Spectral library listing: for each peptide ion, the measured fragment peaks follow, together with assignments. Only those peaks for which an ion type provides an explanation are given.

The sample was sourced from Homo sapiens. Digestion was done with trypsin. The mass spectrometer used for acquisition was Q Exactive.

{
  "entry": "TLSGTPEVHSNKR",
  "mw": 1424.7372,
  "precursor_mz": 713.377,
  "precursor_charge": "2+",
  "peaks": [[158.093,10,"y1-NH3"],[159.076,4,"int(GT)"],[175.118,47,"y1"],[181.098,14,"int(TP-H2O)"],[187.145,100,"a2"],[199.109,9,"int(TP)"],[201.122,4,"int(LS)"],[215.139,25,"b2"],[227.102,19,"int(PE)"],[237.132,4,"int(VH)"],[246.109,5,"int(SGT)"],[303.215,6,"y2"],[326.170,7,"int(PEV)"],[341.188,5,"b4-H2O"],[370.719,5,"y6++"],[400.230,6,"y3-NH3"],[435.237,5,"y7++"],[483.755,17,"y8++"],[504.293,18,"y4"],[624.323,6,"y5-NH3"],[641.339,25,"y5"],[723.390,4,"y6-NH3"],[740.413,23,"y6"],[869.450,8,"y7"],[949.486,7,"y8-NH3"],[966.515,65,"y8"],[1124.581,10,"y10"],[1193.615,6,"y11-H2O"],[1211.614,24,"y11"]]
}
Confidence in the match: 99%

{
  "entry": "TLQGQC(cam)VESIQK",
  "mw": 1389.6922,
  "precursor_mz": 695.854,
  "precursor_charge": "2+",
  "peaks": [[187.145,100,"a2"],[215.139,17,"b2"],[257.159,17,"y2-H2O"],[258.145,28,"y2-NH3"],[275.171,15,"y2"],[314.145,12,"int(QGQ)"],[329.182,5,"int(SIQ)"],[346.119,6,"int(GQC(cam))"],[388.259,6,"y3"],[475.291,16,"y4"],[604.340,13,"y5"],[703.411,5,"y6"],[863.425,6,"y7"],[1048.507,9,"y9"],[1159.528,3,"y10-NH3"]]
}
Confidence in the match: 99%